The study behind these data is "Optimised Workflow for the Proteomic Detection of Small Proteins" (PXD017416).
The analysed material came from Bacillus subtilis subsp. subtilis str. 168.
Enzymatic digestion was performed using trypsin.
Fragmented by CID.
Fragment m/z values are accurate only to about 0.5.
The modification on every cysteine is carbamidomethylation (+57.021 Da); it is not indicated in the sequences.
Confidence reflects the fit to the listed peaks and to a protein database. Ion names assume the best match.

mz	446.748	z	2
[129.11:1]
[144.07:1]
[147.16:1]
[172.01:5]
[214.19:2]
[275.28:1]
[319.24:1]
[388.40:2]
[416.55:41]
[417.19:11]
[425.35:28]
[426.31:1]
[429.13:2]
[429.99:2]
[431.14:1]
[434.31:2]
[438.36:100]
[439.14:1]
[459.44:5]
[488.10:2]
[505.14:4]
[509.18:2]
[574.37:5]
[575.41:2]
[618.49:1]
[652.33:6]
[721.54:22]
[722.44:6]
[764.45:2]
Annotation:
- 147.16: y(1)
- 275.28: y(2)
- 388.40: y(3)
- 459.44: y(4)
- 574.37: y(5)
- 721.54: y(6)
- 434.31: b(3)
- 417.19: b(3)-NH3
- 575.41: y(5) M+1
- 722.44: y(6) M+1
Candidate: [+43.0058]-QFDAIKK (85%)
Modifications: carbamylation on the N-terminus
Calculated monoisotopic mass: 891.4814 Da
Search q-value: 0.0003
Source protein: Pyruvate dehydrogenase E1 component subunit alpha (pdhA, P21881)